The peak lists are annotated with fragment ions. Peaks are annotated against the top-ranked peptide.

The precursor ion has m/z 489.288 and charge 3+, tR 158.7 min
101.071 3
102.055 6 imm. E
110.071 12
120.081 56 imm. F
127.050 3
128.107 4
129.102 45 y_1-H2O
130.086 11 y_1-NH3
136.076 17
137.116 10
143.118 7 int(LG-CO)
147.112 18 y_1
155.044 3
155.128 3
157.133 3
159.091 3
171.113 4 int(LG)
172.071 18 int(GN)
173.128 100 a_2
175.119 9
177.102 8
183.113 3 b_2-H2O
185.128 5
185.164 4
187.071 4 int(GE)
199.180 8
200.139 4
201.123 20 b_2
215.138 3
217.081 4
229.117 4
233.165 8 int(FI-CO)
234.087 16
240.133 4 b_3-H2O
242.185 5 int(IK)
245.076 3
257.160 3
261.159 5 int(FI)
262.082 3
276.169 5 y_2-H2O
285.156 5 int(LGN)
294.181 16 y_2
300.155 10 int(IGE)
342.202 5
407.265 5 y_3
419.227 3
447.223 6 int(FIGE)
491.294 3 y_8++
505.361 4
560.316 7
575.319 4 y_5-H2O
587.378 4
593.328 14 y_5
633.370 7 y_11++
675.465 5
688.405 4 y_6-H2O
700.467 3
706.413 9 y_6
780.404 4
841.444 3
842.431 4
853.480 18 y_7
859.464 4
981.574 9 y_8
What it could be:
#1 SLGNIKFIGELFK [65%]
#2 SIGNIKFIGELFK [30%]
Observed mass: 1464.842 Da

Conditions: The biological source of the sample is Homo sapiens. Experimental condition: material: breast tumour tissue (FFPE) spiked with super-SILAC mix. Proteolysis was carried out with trypsin. Peptides were fragmented with HCD.